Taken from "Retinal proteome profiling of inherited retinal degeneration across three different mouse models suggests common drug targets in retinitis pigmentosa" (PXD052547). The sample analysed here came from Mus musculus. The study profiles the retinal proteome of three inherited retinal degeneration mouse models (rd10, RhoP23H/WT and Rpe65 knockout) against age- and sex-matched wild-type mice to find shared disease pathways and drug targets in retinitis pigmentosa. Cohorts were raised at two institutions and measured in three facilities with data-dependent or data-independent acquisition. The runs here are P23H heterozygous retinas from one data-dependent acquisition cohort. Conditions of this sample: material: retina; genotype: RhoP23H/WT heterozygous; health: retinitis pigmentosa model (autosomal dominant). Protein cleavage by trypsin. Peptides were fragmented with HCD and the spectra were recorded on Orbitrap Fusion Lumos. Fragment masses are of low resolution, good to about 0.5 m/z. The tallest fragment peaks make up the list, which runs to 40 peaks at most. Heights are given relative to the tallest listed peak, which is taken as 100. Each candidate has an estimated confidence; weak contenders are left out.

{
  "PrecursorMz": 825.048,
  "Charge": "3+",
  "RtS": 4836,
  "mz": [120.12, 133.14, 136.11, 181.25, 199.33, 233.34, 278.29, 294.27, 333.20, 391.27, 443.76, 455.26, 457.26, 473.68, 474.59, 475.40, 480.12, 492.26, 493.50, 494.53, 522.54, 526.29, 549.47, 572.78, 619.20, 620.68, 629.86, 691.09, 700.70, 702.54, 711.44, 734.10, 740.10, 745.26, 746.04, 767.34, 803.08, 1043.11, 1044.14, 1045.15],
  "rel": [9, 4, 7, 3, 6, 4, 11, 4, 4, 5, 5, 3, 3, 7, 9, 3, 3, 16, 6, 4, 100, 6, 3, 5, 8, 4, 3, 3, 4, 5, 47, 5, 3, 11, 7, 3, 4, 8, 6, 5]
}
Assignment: YNLTPTIFFC(+57.02)ATPPDDGNLC(+57.02)R with an M+1 precursor [70%]
Precursor neutral mass: 2472.122 Da (M+1 peak)
Marked peaks: {"120.12": "F immonium", "278.29": "b2", "391.27": "b3", "473.68": "y8++", "492.26": "b4", "522.54": "y9++", "572.78": "y10++", "619.20": "y5"}